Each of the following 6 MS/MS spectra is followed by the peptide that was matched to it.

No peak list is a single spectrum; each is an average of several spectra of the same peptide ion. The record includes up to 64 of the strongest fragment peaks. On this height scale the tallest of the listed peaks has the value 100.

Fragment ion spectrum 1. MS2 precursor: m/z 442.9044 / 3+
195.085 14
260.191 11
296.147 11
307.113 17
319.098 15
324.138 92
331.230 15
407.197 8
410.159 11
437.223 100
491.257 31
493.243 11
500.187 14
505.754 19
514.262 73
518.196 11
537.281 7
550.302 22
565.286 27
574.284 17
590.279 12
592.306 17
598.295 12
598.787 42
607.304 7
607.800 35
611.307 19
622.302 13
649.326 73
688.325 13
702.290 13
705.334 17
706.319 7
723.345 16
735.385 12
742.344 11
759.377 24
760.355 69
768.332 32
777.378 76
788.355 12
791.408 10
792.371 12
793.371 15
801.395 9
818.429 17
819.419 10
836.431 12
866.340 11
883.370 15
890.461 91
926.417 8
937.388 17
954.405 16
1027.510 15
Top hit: IWHIQGTC(cam)ALK
Assignment confidence: very strong, 99%
Peak labels:
260.191	y2
331.230	y3
491.257	y4
592.306	y5
649.326	y6
777.378	y7
890.461	y8
1027.510	y9
514.262	y9++
607.304	y10++
437.223	b3
550.302	b4
735.385	b6
836.431	b7
574.284	y5-H2O
759.377	y7-H2O
760.355	y7-NH3
505.754	y9-NH3++
598.295	y10-H2O++
598.787	y10-NH3++
818.429	b7-H2O
296.147	int(WH-CO)
319.098	int(GTC(cam))
324.138	int(WH)
565.286	int(WHIQ)
819.419	b7-H2O isotope

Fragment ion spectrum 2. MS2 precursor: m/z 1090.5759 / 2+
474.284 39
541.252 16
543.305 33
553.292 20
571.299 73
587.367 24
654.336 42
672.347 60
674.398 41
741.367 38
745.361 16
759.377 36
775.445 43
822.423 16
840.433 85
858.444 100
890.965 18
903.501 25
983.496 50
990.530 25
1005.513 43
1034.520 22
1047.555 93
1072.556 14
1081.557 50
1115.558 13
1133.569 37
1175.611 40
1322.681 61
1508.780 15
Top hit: ITGEGLTSVFQGSQTSLDVIK
Assignment confidence: very strong, 99%
Peak labels:
474.284	y4
587.367	y5
674.398	y6
775.445	y7
903.501	y8
990.530	y9
1047.555	y10
1175.611	y11
1322.681	y12
1508.780	y14
983.496	y19++
571.299	b6
672.347	b7
759.377	b8
858.444	b9
1005.513	b10
1133.569	b11
553.292	b6-H2O
654.336	b7-H2O
741.367	b8-H2O
840.433	b9-H2O
1115.558	b11-H2O
543.305	a6
1081.557	p-H2O++

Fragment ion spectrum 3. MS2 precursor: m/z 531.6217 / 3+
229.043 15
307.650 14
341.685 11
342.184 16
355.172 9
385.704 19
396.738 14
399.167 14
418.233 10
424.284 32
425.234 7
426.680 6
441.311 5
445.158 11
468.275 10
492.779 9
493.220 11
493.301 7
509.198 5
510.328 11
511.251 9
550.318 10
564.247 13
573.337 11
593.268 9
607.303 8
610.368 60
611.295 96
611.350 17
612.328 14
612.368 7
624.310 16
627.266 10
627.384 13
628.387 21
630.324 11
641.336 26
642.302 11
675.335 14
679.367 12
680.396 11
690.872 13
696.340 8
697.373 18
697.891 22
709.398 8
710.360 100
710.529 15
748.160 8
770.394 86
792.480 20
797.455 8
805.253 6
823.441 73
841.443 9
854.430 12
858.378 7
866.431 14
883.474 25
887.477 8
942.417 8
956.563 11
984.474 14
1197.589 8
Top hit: KPVVWC(cam)IVTEYAK
Assignment confidence: strong, 90%
Peak labels:
611.295	y5
710.360	y6
823.441	y7
424.284	b4
610.368	b5
770.394	b6
385.704	b6++
883.474	b7
493.220	y4-NH3
675.335	y11-H2O++
866.431	b7-NH3
642.302	int(PVVWC(cam))

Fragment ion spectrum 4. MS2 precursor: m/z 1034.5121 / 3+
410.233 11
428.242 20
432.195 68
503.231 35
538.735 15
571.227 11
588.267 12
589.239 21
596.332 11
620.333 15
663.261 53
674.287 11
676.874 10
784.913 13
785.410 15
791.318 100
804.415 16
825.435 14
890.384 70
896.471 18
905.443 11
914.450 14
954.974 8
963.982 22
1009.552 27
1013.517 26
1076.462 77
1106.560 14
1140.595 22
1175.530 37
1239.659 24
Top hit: IGVGTPATQALMVLDTGSDVVWVQC(cam)APC(cam)R
Assignment confidence: very strong, 99%
Peak labels:
432.195	y3
503.231	y4
663.261	y5
791.318	y6
890.384	y7
1076.462	y8
538.735	y8++
1175.530	y9
588.267	y9++
428.242	b5
596.332	b7
825.435	b9
896.471	b10
1009.552	b11
1140.595	b12
1239.659	b13
410.233	b5-H2O

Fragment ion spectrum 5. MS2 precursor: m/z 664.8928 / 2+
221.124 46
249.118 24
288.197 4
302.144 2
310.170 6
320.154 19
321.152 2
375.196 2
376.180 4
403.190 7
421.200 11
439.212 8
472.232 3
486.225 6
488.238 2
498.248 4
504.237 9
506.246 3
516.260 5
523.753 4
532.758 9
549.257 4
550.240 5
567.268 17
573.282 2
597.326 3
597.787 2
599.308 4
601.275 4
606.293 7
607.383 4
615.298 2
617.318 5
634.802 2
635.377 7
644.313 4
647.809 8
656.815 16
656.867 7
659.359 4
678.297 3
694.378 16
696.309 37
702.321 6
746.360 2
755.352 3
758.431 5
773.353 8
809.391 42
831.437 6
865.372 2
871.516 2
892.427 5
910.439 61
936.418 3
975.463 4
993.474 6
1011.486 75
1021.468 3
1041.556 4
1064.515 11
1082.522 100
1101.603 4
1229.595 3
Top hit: KVETIVGIINDK
Assignment confidence: strong, 90%
Peak labels:
376.180	y3
659.359	y6
758.431	y7
871.516	y8
1101.603	y10
472.232	y4-NH3

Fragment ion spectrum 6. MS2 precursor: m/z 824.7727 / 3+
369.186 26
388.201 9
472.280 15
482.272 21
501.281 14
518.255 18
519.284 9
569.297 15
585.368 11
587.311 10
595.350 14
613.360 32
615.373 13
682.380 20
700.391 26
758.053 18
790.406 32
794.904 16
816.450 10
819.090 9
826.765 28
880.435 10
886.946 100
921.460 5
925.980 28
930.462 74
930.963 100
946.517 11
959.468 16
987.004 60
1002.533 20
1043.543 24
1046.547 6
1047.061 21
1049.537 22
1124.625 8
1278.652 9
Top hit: ISWILSPSPNVPNNHPSLWVSK
Assignment confidence: strong, 90%
Peak labels:
519.284	y4
816.450	y7
1278.652	y11
794.904	y14++
886.946	y16++
930.462	y17++
987.004	y18++
1043.543	y19++
758.053	y20+++
613.360	b5
700.391	b6
501.281	y4-H2O
1049.537	y9-H2O
921.460	y17-H2O++
369.186	b3-H2O
482.272	b4-H2O
595.350	b5-H2O
682.380	b6-H2O
585.368	a5
819.090	p-NH3+++
930.963	y17++ isotope

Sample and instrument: Organism: Zea mays. Peptide fragmentation: CID.